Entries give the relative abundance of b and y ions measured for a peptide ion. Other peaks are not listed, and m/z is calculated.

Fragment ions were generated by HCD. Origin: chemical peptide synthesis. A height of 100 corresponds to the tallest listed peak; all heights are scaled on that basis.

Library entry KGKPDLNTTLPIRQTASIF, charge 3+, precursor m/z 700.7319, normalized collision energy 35
productMz=1246.715 int=2 id=y_11
productMz=1145.668 int=5 id=y_10
productMz=1068.605 int=11 id=b_10
productMz=1032.584 int=54 id=y_9
productMz=968.055 int=16 id=b_18 2+
productMz=955.521 int=13 id=b_9
productMz=935.531 int=2 id=y_8
productMz=911.513 int=68 id=b_17 2+
productMz=893.989 int=7 id=y_16 2+
productMz=867.997 int=18 id=b_16 2+
productMz=832.478 int=9 id=b_15 2+
productMz=781.954 int=4 id=b_14 2+
productMz=753.425 int=8 id=b_7
productMz=717.925 int=3 id=b_13 2+
productMz=639.382 int=11 id=b_6
productMz=583.332 int=2 id=b_11 2+
productMz=534.806 int=5 id=b_10 2+
productMz=526.298 int=17 id=b_5
productMz=516.795 int=7 id=y_9 2+
productMz=478.264 int=7 id=b_9 2+
productMz=427.740 int=3 id=b_8 2+
productMz=377.216 int=1 id=b_7 2+
productMz=320.195 int=2 id=b_6 2+
productMz=314.219 int=26 id=b_3
productMz=279.170 int=17 id=y_2
productMz=186.124 int=12 id=b_2
productMz=166.086 int=100 id=y_1

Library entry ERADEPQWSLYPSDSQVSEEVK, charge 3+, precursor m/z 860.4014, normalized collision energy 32
productMz=1567.749 int=2 id=y_14
productMz=1480.717 int=2 id=y_13
productMz=1375.628 int=18 id=b_11
productMz=1367.633 int=19 id=y_12
productMz=1212.564 int=34 id=b_10
productMz=1204.569 int=100 id=y_11
productMz=1107.516 int=17 id=y_10
productMz=1099.480 int=15 id=b_9
productMz=1020.484 int=10 id=y_9
productMz=1012.448 int=7 id=b_8
productMz=905.457 int=11 id=y_8
productMz=826.369 int=39 id=b_7
productMz=818.425 int=3 id=y_7
productMz=698.310 int=2 id=b_6
productMz=690.367 int=12 id=y_6
productMz=688.318 int=3 id=b_11 2+
productMz=684.320 int=10 id=y_12 2+
productMz=606.786 int=4 id=b_10 2+
productMz=602.788 int=35 id=y_11 2+
productMz=601.258 int=22 id=b_5
productMz=591.298 int=18 id=y_5
productMz=550.244 int=12 id=b_9 2+
productMz=506.728 int=11 id=b_8 2+
productMz=504.266 int=3 id=y_4
productMz=472.215 int=9 id=b_4
productMz=413.688 int=9 id=b_7 2+
productMz=375.224 int=3 id=y_3
productMz=349.659 int=2 id=b_6 2+
productMz=286.151 int=1 id=b_2
productMz=246.181 int=7 id=y_2
productMz=147.113 int=6 id=y_1

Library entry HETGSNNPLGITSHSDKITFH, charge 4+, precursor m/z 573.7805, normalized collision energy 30
productMz=1172.569 int=2 id=y_10
productMz=1071.522 int=2 id=y_9
productMz=984.490 int=2 id=y_8
productMz=847.431 int=5 id=y_7
productMz=776.910 int=33 id=y_14 2+
productMz=760.399 int=2 id=y_6
productMz=740.296 int=55 id=b_7
productMz=728.383 int=26 id=y_13 2+
productMz=671.841 int=100 id=y_12 2+
productMz=645.372 int=3 id=y_5
productMz=643.330 int=7 id=y_11 2+
productMz=626.253 int=31 id=b_6
productMz=586.788 int=17 id=y_10 2+
productMz=560.773 int=2 id=b_11 2+
productMz=556.290 int=1 id=y_15 3+
productMz=536.265 int=5 id=y_9 2+
productMz=518.275 int=42 id=y_14 3+
productMz=517.277 int=3 id=y_4
productMz=512.210 int=10 id=b_5
productMz=492.749 int=5 id=y_8 2+
productMz=425.178 int=8 id=b_4
productMz=424.219 int=2 id=y_7 2+
productMz=419.178 int=9 id=b_8 2+
productMz=404.193 int=7 id=y_3
productMz=370.652 int=27 id=b_7 2+
productMz=368.156 int=3 id=b_3
productMz=303.145 int=8 id=y_2
productMz=267.109 int=11 id=b_2
productMz=156.077 int=33 id=y_1

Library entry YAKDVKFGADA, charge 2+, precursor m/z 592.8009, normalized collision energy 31
productMz=1021.531 int=15 id=y_10
productMz=980.520 int=5 id=b_9
productMz=950.494 int=57 id=y_9
productMz=909.483 int=4 id=b_8
productMz=852.461 int=5 id=b_7
productMz=822.399 int=100 id=y_8
productMz=707.372 int=41 id=y_7
productMz=705.393 int=5 id=b_6
productMz=608.304 int=38 id=y_6
productMz=577.298 int=19 id=b_5
productMz=548.277 int=28 id=b_10 2+
productMz=511.269 int=44 id=y_10 2+
productMz=490.764 int=6 id=b_9 2+
productMz=480.209 int=20 id=y_5
productMz=478.230 int=24 id=b_4
productMz=475.751 int=88 id=y_9 2+
productMz=455.245 int=3 id=b_8 2+
productMz=363.203 int=5 id=b_3
productMz=333.140 int=4 id=y_4
productMz=235.108 int=24 id=b_2
productMz=205.082 int=27 id=y_2

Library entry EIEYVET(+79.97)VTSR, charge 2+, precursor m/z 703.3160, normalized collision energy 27
productMz=1163.498 int=50 id=y_9
productMz=1034.455 int=99 id=y_8
productMz=871.392 int=100 id=y_7
productMz=772.324 int=75 id=y_6
productMz=763.351 int=5 id=b_6
productMz=643.281 int=21 id=y_5
productMz=634.308 int=12 id=b_5
productMz=582.253 int=11 id=y_9 2+
productMz=535.240 int=19 id=b_4
productMz=517.731 int=19 id=y_8 2+
productMz=462.267 int=22 id=y_4
productMz=436.200 int=10 id=y_7 2+
productMz=372.177 int=56 id=b_3
productMz=363.199 int=75 id=y_3
productMz=262.151 int=27 id=y_2
productMz=243.134 int=51 id=b_2
productMz=175.119 int=10 id=y_1